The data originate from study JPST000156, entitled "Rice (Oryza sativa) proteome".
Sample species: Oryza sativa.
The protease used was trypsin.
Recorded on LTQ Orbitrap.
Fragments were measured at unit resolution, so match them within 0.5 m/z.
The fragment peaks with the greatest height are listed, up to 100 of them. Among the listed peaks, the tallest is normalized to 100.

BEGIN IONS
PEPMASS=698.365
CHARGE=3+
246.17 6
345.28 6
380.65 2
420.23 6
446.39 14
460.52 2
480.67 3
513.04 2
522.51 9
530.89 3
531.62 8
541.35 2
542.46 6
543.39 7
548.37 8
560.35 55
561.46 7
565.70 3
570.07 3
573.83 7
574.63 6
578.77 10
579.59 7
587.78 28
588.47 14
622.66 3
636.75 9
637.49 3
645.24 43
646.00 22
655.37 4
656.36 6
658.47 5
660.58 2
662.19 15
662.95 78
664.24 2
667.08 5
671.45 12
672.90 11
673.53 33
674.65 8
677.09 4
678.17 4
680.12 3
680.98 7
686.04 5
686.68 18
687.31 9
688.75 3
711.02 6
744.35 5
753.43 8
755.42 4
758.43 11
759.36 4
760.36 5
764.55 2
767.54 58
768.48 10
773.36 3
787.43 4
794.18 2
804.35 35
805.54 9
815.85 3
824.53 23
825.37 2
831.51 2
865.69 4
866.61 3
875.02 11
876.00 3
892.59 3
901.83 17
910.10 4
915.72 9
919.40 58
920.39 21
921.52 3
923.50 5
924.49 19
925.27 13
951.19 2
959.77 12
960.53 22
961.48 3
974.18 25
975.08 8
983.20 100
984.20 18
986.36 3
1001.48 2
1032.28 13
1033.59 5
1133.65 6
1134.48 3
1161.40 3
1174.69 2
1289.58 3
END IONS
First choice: KYGAKPDAETLDMLNTVAR
How sure: confident
Mods: none
Elemental formula: C90H149N25O30S
Theoretical neutral mass: 2092.0623 Da
Intensity explained: 63%
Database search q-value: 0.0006
Protein: Os05g0157200 protein (Os05g0157200, Q0DKK5)
Location: 80-98
Taxon: Oryza sativa
Measured neutral mass: 2092.073 Da
Assigned peaks: 983.20 y18++; 919.40 y8+; 767.54 b14++; 560.35 y5+; 645.24 b12++ or b6+; 804.35 y7+; 673.53 y6+; 587.78 b11++; 974.18 y18-H2O++; 824.53 b15++; 960.53 b9+; 920.39 y8+ isotope; 924.49 b17++; 901.83 y17++; 446.39 y4+; 959.77 b18++; 758.43 b14-H2O++; 875.02 b16++; 578.77 b11-H2O++; 915.72 b17-H2O++; 805.54 y7+ isotope; 636.75 b12-NH3++ or b12-H2O++; 522.51 b10-H2O++; 531.62 b10++; 548.37 b5+; 674.65 y6+ isotope; 561.46 y5+ isotope; 420.23 b4+; 711.02 b13++; 246.17 y2+; 345.28 y3+; 1133.65 y10+; 760.36 b7+; 655.37 y6-H2O+; 961.48 b9+ isotope; 773.36 y14++; 1134.48 y10+ isotope; 1289.58 b12+; 831.51 b8+; 1174.69 b11+